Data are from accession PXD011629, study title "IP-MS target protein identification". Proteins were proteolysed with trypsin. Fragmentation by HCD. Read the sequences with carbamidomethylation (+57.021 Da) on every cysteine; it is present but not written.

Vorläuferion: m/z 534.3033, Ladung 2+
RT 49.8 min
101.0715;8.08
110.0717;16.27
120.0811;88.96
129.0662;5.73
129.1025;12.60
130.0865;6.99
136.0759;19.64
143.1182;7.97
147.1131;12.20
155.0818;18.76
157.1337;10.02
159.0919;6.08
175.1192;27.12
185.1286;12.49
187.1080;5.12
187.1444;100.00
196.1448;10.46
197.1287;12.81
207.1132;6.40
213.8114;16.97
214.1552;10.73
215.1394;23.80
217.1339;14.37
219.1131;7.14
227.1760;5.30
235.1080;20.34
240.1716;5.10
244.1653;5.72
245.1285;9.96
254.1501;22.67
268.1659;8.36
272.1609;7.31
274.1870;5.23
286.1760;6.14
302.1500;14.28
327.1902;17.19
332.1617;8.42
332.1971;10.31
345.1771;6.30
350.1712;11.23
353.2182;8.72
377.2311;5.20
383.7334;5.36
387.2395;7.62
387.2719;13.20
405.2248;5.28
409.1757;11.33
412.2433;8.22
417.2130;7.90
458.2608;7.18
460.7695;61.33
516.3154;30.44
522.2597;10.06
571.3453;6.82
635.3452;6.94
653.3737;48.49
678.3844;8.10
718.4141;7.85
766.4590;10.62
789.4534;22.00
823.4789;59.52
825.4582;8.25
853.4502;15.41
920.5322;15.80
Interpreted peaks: y1+ 175.12, y2+ 274.19, y3+ 387.27, y4+ 516.32, y5+ 653.37, y5++ 327.19, y6+ 766.46, y6++ 383.73, y7+ 823.48, y7++ 412.24, y8+ 920.53, y8++ 460.77, b2+ 245.13, b3+ 302.15, a2+ 217.13, internal-PG 155.08, internal-PGL 268.17, internal-PGLH 405.22, Imm-H 110.07, Imm-F 120.08
Best candidate: FPGLHELVR (99%)
Chemical formula: C50H78N14O12 | Calculated mass: 1066.5924 Da | Mass error: -0.3 ppm | Bond coverage: 8 of 8 | From protein: Tyrosine-protein kinase Lck (LCK, P06239) | Protein's organism: Homo sapiens | Measured neutral mass: 1066.592 Da